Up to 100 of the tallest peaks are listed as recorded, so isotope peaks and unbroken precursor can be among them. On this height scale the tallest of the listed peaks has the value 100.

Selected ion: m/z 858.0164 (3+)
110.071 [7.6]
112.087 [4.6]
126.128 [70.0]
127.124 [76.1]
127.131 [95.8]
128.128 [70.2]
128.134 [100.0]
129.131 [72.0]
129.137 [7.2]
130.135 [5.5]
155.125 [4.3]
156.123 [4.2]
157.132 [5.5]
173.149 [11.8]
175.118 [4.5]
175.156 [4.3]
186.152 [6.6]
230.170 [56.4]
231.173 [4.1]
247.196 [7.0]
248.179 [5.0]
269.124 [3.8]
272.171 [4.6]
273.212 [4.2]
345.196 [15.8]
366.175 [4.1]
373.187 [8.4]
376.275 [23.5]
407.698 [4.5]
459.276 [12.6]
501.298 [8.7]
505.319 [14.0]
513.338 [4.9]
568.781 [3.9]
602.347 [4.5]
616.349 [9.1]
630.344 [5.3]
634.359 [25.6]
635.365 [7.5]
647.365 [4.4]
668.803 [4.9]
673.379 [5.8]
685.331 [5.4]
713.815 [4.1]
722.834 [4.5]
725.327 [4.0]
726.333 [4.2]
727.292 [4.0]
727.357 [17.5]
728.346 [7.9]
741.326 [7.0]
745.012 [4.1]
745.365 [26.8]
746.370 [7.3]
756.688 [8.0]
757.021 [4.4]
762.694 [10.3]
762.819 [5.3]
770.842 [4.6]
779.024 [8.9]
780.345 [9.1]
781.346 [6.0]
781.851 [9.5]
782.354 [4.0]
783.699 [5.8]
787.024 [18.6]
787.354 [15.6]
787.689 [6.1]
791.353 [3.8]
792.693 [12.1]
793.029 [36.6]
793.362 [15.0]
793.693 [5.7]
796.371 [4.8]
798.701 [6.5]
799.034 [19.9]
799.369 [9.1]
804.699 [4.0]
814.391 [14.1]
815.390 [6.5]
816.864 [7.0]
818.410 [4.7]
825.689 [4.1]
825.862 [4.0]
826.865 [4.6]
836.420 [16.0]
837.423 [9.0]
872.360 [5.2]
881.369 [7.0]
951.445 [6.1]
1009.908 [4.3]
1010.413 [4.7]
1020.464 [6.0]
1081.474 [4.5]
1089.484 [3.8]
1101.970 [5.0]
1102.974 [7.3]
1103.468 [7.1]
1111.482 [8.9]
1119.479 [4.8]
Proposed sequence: (+229.16)-DREDS(+79.97)PERC(+57.02)S(+79.97)DSDEEK(+229.16) (98%)
Mods: a TMT 6/10/11-plex tag on the N-terminus, phosphorylation on S5, carbamidomethylation on C9, phosphorylation on S10 and a TMT 6/10/11-plex tag on K16 | Error: +1.3 ppm | Explained intensity: 65% | Bond coverage: 9 of 15 | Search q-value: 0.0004 | Source protein: Clathrin interactor 1 (CLINT1, Q14677) | Order taken from the database: S5-S10, S12-D13
Labelled peaks: [(112.09, "immonium R-NH3"), (126.13, "reporter"), (127.12, "reporter"), (127.13, "reporter"), (128.13, "reporter"), (128.13, "reporter"), (129.13, "reporter"), (129.14, "reporter"), (130.14, "reporter"), (230.17, "cleaved tag"), (231.17, "cleaved tag M+1"), (345.20, "b1"), (373.19, "b4^2"), (376.28, "y1"), (407.70, "b5-H3PO4^2"), (501.30, "b2"), (505.32, "y2"), (602.35, "a3"), (616.35, "y3-H2O"), (630.34, "b3"), (634.36, "y3"), (635.37, "y3 M+1"), (668.80, "y9-H3PO4^2"), (727.36, "b4-H2O"), (728.35, "b4-NH3"), (745.37, "b4"), (746.37, "b4 M+1"), (781.85, "y11-H3PO4^2"), (782.35, "y11-H3PO4^2 M+1"), (814.39, "b5-H3PO4"), (815.39, "b5-H3PO4 M+1"), (818.41, "y5-H2O"), (836.42, "y5"), (837.42, "y5 M+1"), (951.45, "y6"), (1020.46, "y7-H3PO4")]

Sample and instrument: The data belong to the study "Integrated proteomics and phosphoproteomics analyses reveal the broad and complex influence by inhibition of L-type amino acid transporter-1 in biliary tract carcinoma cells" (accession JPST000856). Source organism: Homo sapiens. The enzyme used for digestion was trypsin. Mass spectrometer: Q Exactive.